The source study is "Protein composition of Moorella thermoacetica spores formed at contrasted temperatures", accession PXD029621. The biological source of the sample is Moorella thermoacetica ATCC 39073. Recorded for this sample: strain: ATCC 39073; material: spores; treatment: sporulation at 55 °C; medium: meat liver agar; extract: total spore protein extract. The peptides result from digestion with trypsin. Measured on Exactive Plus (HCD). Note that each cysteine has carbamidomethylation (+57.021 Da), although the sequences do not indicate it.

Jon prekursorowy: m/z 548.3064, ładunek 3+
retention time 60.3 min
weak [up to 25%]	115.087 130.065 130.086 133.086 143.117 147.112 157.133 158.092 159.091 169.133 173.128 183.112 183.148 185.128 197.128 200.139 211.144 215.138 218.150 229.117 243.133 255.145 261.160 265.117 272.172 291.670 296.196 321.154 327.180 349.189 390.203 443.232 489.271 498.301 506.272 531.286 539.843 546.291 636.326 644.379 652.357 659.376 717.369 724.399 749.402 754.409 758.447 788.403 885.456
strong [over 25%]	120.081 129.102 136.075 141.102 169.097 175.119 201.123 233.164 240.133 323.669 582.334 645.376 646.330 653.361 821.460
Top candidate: FLEVIGVPAAPQM[Oxidation]VR 99%
PTMs: oxidation on M13; Elemental formula: C75H123N19O20S; Precursor mass error: +3.7 ppm; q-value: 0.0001; Precursor neutral mass: 1641.897 Da; Order not fixed by the main ion series: F1-L2, I5-G6, P11-V14
Fragment assignments:
120.081 immonium F
158.092 y1-17
175.119 y1
233.164 a2
240.133 int(PAA)
261.160 b2
291.670 y5-64^2
323.669 y5^2
390.203 b3
443.232 y8^2
489.271 b4
582.334 y5-64
646.330 y5
659.376 b6
717.369 y6
758.447 b7
788.403 y7
821.460 y8-64
885.456 y8